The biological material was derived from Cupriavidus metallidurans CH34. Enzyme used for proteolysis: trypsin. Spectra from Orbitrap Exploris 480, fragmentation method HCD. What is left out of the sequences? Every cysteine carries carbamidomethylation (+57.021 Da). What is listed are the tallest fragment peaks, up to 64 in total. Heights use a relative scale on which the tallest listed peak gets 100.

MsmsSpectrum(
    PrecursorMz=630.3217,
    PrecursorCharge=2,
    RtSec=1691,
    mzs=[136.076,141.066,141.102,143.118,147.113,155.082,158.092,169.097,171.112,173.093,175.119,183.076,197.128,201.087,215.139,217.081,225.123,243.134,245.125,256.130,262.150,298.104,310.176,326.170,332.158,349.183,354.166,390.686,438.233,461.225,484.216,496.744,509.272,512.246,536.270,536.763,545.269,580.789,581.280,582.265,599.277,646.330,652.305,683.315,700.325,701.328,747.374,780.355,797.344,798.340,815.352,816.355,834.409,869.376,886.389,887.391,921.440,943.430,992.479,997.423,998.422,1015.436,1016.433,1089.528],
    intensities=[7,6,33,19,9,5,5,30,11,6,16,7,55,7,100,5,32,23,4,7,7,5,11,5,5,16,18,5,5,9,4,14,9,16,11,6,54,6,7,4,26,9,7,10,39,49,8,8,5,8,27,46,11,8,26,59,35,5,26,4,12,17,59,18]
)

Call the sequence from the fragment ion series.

The precursor at m/z 630.3217, charge 2+, has a neutral mass of 1258.629 Da.

y series, read from the C-terminus, beginning at water plus a proton (19.018):
y1 147.113: +128.095 = K
y2 310.176: +163.063 = Y
y3 438.233: +128.057 = Q
y4 509.272: +71.039 = A
y5 646.330: +137.058 = H
y6 747.374: +101.044 = T
y7 834.409: +87.035 = S
y8 921.440: +87.031 = S
y9 992.479: +71.039 = A
y10 1089.528: +97.049 = P
Step from the final y ion to the whole peptide (MH+): 170.11 = a gap, perhaps A + V, or G + L/I

The steps fix <170.11>PASSTHAQYK, where a mass stands for residues that they leave open.

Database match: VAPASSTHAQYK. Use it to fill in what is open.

- VA: calculated 170.106, observed 170.11
Whole peptide: calculated 1258.631 Da, measured 1258.629.

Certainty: 99%
Fragment assignments:
* 147.113 = y1
* 310.176 = y2
* 438.233 = y3
* 509.272 = y4
* 646.330 = y5
* 747.374 = y6
* 834.409 = y7
* 921.440 = y8
* 461.225 = y8++
* 992.479 = y9
* 496.744 = y9++
* 1089.528 = y10
* 545.269 = y10++
* 580.789 = y11++
* 171.112 = b2
* 536.270 = y10-H2O++
* 536.763 = y10-NH3++
* 143.118 = a2
* 256.130 = int. PAS
* 136.076 = imm(Y)